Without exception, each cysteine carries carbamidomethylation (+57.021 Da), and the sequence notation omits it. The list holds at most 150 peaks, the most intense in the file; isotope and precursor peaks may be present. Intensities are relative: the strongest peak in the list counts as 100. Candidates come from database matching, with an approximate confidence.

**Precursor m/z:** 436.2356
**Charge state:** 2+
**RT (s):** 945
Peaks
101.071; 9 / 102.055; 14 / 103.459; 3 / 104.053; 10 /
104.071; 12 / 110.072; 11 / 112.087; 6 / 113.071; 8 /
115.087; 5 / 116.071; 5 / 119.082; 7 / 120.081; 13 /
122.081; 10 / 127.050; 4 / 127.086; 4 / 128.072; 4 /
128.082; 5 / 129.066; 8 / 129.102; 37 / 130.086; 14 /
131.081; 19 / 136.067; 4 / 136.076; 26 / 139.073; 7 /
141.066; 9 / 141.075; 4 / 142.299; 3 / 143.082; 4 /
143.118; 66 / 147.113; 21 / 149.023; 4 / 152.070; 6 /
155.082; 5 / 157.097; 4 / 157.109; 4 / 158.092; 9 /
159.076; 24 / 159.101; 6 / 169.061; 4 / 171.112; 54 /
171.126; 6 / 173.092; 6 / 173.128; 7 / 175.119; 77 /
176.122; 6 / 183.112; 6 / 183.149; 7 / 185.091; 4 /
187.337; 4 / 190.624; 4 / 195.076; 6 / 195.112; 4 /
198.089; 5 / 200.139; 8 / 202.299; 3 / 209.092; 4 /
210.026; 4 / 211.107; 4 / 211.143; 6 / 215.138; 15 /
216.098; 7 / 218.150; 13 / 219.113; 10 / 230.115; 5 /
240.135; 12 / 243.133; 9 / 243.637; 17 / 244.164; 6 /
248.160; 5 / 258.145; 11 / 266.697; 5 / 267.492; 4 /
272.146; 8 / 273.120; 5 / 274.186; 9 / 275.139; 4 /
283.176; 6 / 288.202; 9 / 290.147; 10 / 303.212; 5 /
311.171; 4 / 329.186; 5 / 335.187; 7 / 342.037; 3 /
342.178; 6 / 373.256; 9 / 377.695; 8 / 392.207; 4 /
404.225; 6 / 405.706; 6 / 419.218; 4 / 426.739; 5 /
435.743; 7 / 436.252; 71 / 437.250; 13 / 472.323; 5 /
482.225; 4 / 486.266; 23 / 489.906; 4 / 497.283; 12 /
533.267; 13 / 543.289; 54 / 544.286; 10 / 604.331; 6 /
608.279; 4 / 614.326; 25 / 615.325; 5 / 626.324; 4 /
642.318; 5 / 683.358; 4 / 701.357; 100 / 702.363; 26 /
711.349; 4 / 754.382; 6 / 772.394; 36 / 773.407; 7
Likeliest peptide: VASAGPVDR (near certain)
Modified residues: none; Chemical formula: C36H62N12O13; Monoisotopic mass: 870.4559 Da; Intensity explained: 51%; Backbone bonds with an ion: 7 of 8; Observed mass: 870.457 Da
What each peak is: 701.357 = y7, 175.119 = y1, 143.118 = a2, 543.289 = y5, 171.112 = b2, 772.394 = y8, 702.363 = y7 isotope, 614.326 = y6, 159.076 = int. AS, 486.266 = y4, 131.081 = int. AS-CO, 243.637 = y4++, 240.135 = b3-H2O, 258.145 = b3, 290.147 = y2, 101.071 = int. AG-CO, 158.092 = y1-NH3, 141.066 = int. AS-H2O, 272.146 = y5++, 377.695 = y8-H2O++, 129.066 = int. AG, 216.098 = int. SAG, 754.382 = y8-H2O, 176.122 = y1 isotope, 112.087 = immonium R-NH3, 342.178 = y7-H2O++, 230.115 = int. ASA, 155.082 = int. GP, 273.120 = y2-NH3, 615.325 = y6 isotope, 198.089 = int. SAG-H2O, 329.186 = b4, 311.171 = b4-H2O, 157.109 = y1-H2O, 127.086 = int. GP-CO

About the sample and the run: In terms of species, the sample is from Marchantia polymorpha. Sample conditions: run type: fraction series; material: thallus with rhizoids; pooled conditions: Tak-1, Tak-2, Mpfer-1, Mpmri-1; extract: strong cation exchange fractionation; fraction: SCX fraction 6. Digestion: trypsin. The spectra come from Q Exactive Plus, and fragmentation was by HCD.